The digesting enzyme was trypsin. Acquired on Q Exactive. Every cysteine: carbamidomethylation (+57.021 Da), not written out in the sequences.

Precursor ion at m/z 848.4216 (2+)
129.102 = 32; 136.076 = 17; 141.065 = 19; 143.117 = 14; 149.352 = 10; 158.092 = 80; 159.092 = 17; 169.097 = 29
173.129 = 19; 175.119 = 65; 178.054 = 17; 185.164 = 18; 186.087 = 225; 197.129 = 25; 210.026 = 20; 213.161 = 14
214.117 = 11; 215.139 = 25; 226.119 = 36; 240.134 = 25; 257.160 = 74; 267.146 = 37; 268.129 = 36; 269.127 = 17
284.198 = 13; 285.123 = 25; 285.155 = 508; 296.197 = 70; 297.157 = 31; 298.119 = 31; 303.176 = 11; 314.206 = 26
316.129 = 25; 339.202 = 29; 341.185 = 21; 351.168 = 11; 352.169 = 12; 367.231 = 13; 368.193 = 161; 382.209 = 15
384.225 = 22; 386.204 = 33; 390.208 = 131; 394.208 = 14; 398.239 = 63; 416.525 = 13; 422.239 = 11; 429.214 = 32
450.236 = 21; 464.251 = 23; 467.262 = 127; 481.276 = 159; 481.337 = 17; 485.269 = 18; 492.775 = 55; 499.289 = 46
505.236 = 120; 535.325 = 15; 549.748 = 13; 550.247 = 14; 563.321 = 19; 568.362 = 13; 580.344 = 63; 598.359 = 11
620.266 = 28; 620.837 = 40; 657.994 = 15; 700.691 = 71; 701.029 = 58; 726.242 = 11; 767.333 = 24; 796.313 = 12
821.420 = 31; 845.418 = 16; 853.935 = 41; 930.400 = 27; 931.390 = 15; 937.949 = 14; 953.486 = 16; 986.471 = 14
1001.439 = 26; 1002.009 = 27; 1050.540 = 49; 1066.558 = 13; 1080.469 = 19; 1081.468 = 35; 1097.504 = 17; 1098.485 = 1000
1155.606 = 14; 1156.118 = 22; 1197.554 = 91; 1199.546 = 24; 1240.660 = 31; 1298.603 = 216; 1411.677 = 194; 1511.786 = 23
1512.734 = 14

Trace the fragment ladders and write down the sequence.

Neutral precursor mass: 1694.829 Da, from m/z 848.4216 at charge 2+.

y series | from C-terminus | start H2O + H+ (19.018):
y1 175.119: +156.101 = R
y2 303.176: +128.057 = Q
y3 390.208: +87.032 = S
y4 505.236: +115.028 = D
y5 620.266: +115.030 = perhaps D
y6 767.333: +147.067 = F
y7 930.400: +163.067 = Y
y8 1001.439: +71.039 = A
y9 1098.485: +97.046 = P
y10 1197.554: +99.069 = V
y11 1298.603: +101.049 = T
y12 1411.677: +113.074 = L/I
Remainder from the last y ion to MH+: 284.16 = a gap that may be Q + R (this step gives no order)

For the b series, read from the N-terminus and start from a proton (1.007):
b2 186.087: +185.080 = a gap that may be A + N, or G + Q (this step gives no order)
b3 285.155: +99.068 = V
b4 398.239: +113.084 = L/I
b5 499.289: +101.050 = T
b6 598.359: +99.070 = V

These steps get as far as (185.080 Da)VLTVPAYF(115.030 Da)DSQR, leaving the gaps open. Leu and Ile weigh the same, so both are written L.

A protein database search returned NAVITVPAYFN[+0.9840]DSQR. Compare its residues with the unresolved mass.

185.080: NA, 185.080 by calculation
115.030: N[+0.9840], 115.027 by calculation
The peptide's calculated mass is 1694.826 Da.

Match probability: 99%
Peak assignments:
136.076,Imm-Y
158.092,a2
169.097,internal PA
175.119,y1
185.164,internal VI-CO
186.087,b2
197.129,internal VP
213.161,internal VI
215.139,internal IT
257.160,a3
267.146,b3-H2O
268.129,b3-NH3
284.198,internal AVI
285.155,b3
296.197,internal VIT-H2O
303.176,y2
314.206,internal VIT
390.208,y3
398.239,b4
481.276,b5-H2O
499.289,b5
505.236,y4
549.748,y9++
550.247,y9++ isotope
580.344,b6-H2O
598.359,b6
620.266,y5
767.333,y6
930.400,y7
1001.439,y8
1080.469,y9-H2O
1081.468,y9-NH3
1098.485,y9
1197.554,y10
1298.603,y11
1411.677,y12